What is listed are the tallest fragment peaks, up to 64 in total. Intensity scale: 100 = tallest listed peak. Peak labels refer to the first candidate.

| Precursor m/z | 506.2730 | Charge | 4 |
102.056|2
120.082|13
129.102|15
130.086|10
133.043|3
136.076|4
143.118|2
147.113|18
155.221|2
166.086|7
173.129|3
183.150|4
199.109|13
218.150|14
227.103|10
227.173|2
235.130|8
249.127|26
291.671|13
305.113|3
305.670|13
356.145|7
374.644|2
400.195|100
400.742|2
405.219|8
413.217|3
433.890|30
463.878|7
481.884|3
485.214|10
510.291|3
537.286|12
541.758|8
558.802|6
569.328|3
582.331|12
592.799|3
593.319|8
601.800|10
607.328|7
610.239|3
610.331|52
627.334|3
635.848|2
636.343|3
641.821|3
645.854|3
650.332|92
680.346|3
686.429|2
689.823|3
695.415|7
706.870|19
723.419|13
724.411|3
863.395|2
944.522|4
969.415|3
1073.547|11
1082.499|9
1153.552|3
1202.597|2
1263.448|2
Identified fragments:
147.113 → y1 +K
218.150 → y2 +A
686.429 → y6
944.522 → y8 +EE
1073.547 → y9 +E
537.286 → y9²⁺
1202.597 → y10 +E
601.800 → y10²⁺
650.332 → y11²⁺ +P
433.890 → y11³⁺
706.870 → y12²⁺ +L
400.195 → b3 +REN
249.127 → b4²⁺ +P
610.331 → b5 +L
305.670 → b5²⁺
723.419 → b6 +L
129.102 → y1-H2O
130.086 → y1-NH3
592.799 → y10-H2O²⁺
641.821 → y11-NH3²⁺
199.109 → PE-CO internal
227.103 → PE internal
227.173 → LL internal
356.145 → PEE internal
102.056 → imm. E
Candidate sequences:
1. RENPLLPEEEEQRAIAK (prob. 99%)
Chemical formula: C86H144N26O30
Calculated monoisotopic mass: 2021.0542 Da
Bonds covered: 10 of 16
From protein: Eukaryotic translation initiation factor 4 gamma 2 (EIF4G2, P78344)
Location: 188-204
Organism: Homo sapiens
Neutral mass: 2021.063 Da
Stretches of unproven order: R1-N3, Q12-I15

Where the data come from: The sample analysed here came from Homo sapiens. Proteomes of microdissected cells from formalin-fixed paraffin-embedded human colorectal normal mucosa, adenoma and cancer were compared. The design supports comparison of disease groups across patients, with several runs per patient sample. Recorded for this sample: material: colorectal tissue, microdissected cells (FFPE); clinical group: adenoma. Proteins were proteolysed with trypsin. Fragmentation was carried out by HCD.